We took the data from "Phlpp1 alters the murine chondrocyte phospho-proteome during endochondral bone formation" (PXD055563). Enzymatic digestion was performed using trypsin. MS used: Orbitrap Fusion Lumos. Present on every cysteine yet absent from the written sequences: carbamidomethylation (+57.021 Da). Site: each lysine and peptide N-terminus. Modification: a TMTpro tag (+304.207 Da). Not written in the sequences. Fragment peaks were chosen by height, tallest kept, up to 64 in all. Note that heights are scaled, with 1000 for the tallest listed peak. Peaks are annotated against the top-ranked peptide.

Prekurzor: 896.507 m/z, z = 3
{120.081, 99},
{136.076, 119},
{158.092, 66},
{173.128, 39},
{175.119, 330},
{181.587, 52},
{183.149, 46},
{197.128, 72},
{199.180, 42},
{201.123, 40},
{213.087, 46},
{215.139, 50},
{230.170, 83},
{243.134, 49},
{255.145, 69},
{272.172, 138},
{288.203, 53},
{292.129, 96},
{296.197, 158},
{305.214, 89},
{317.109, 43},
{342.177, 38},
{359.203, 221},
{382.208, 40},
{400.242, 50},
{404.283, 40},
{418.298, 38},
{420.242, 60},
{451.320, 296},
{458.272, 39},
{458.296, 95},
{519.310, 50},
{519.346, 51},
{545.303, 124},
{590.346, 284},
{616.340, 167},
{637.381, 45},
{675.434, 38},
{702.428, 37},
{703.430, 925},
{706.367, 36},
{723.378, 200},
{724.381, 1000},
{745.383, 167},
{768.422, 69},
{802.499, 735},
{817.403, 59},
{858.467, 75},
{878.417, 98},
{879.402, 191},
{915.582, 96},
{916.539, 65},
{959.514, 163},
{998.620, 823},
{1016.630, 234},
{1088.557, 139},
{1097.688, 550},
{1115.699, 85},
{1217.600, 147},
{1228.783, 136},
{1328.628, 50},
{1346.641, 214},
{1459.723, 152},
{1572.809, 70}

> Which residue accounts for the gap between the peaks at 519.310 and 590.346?
The distance between the peaks is 71.036, which fits the residue mass of alanine (A), 71.037.

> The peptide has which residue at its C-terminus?
That is arginine (R).

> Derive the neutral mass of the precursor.
With 1.00728 as the proton mass, (m/z − 1.00728) × 3 = 2686.499 Da.

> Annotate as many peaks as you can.
y1 +R (175.12); y2 +P (272.17); y3 +S (359.20); y4 +V (458.27); y5 +S (545.30); y6 +A (616.34); y7 +E (745.38); y8 +L (858.47); y9 +T (959.51); y10 +E (1088.56); y11 +E (1217.60); y12 +E (1346.64); y13 +L (1459.72); y14 +L (1572.81); b1 +D (420.24); b2 +V (519.31); b3 +A (590.35); b4 +L (703.43); b5 +V (802.50); b6 +L (915.58); b7 +T (1016.63); b8 +V (1115.70); b9 +L (1228.78); y1-NH3 (158.09); y2-NH3 (255.15); y3-NH3 (342.18); y12-H2O (1328.63); b7-H2O (998.62); b8-H2O (1097.69); a4 (675.43); internal TV-CO (173.13); internal LT-H2O (197.13); internal TV (201.12); internal LT (215.14); internal LE (243.13); tag ion (305.21)

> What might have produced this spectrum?
DVALVLTVLLEEETLEASVSPR
Confidence: almost certain

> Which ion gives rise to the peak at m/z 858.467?
The peak at m/z 858.467 comes from y8, that is, the last 8 residues (LEASVSPR), charge 1+.

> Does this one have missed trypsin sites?
No.